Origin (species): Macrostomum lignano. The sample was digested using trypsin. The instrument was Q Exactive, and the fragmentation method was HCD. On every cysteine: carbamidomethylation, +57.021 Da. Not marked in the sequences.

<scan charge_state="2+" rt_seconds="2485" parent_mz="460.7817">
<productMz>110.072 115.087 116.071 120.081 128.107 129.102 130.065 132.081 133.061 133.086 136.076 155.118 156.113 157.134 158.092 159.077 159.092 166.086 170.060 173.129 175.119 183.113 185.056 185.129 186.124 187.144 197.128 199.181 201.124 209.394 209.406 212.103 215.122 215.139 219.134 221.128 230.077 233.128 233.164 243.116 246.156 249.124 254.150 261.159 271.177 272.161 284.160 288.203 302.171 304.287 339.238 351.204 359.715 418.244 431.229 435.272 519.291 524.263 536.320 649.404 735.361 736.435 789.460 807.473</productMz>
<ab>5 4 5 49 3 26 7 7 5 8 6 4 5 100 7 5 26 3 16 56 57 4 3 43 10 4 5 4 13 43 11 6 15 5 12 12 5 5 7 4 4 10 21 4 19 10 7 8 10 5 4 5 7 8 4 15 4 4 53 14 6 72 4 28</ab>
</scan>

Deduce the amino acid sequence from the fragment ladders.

The precursor sits at m/z 460.7817 with charge 2+, so the neutral mass is 919.549 Da.

y series, read from the C-terminus, starting from water plus a proton (19.018):
y1 175.119: +156.101 = R
y2 288.203: +113.084 = L/I
y3 435.272: +147.069 = F
y4 536.320: +101.048 = T
y5 649.404: +113.084 = L/I
y6 736.435: +87.031 = S
y7 807.473: +71.038 = A
What remains between the final y ion and the whole peptide (MH+)? 113.08 = L/I

b-ion series, N-terminus onward, starting at 1.007 (a proton):
b2 185.129: +184.122 = a gap consistent with A + L/I
b3 272.161: +87.032 = S

The matched peptide is LASITFLR, calculated mass 919.549 Da. The mass differences alone cannot distinguish L from I.

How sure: secure
Fragment ions: Imm-F 120.081; a(2) 157.134; y(1)-NH3 158.092; int AS 159.077; int SI-CO 173.129; y(1) 175.119; int SI-H2O 183.113; b(2) 185.129; int IT-CO 187.144; int IT-H2O 197.128; int SI 201.124; int IT 215.139; int TF-CO 221.128; int FL-CO 233.164; int TF 249.124; b(3)-H2O 254.150; int FL 261.159; y(2)-NH3 271.177; b(3) 272.161; int SIT-H2O 284.160; y(2) 288.203; int SIT 302.171; y(6)-H2O++ 359.715; y(3)-NH3 418.244; y(3) 435.272; y(4)-NH3 519.291; y(4) 536.320; y(5) 649.404; y(6) 736.435; y(7)-H2O 789.460; y(7) 807.473